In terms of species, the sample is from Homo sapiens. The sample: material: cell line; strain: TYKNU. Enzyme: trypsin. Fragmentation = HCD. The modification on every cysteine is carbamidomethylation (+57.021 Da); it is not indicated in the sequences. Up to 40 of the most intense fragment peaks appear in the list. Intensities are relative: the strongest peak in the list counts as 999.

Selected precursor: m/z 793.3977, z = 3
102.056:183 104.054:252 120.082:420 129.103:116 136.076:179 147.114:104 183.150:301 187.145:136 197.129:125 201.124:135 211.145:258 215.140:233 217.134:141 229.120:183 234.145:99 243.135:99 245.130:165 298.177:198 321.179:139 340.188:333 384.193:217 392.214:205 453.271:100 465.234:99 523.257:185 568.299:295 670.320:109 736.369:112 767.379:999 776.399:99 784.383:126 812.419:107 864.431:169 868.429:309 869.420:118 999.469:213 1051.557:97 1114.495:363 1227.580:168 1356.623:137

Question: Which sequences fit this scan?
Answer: {"ITTYVSFPLELDMTPFMASSK": 0.99}

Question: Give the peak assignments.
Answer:
m/z 147.114: y1
m/z 234.145: y2
m/z 321.179: y3
m/z 392.214: y4
m/z 523.257: y5
m/z 670.320: y6
m/z 767.379: y7
m/z 384.193: y7^2+
m/z 868.429: y8
m/z 999.469: y9
m/z 1114.495: y10
m/z 1227.580: y11
m/z 1356.623: y12
m/z 215.140: b2
m/z 812.419: b7
m/z 129.103: y1-H2O
m/z 197.129: b2-H2O
m/z 298.177: b3-H2O
m/z 187.145: a2
m/z 183.150: int PL-CO
m/z 201.124: int LD-CO
m/z 211.145: int PL
m/z 217.134: int FP-CO
m/z 229.120: int LD
m/z 243.135: int LE
m/z 245.130: int FP
m/z 340.188: int PLE
m/z 453.271: int PLEL
m/z 465.234: int TTYV
m/z 568.299: int PLELD
m/z 102.056: E immonium
m/z 104.054: M immonium
m/z 120.082: F immonium
m/z 136.076: Y immonium

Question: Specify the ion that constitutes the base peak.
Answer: Peak at m/z 767.379, assigned y7: the last 7 residues (PFMASSK), charge 1+.

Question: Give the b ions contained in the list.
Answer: b2 and b7.

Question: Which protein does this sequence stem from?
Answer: Ubiquitin carboxyl-terminal hydrolase 22 (USP22, Q9UPT9), residues 422 to 442.

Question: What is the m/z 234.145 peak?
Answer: Identity of m/z 234.145: y2 - the last 2 residues (SK), charge 1+.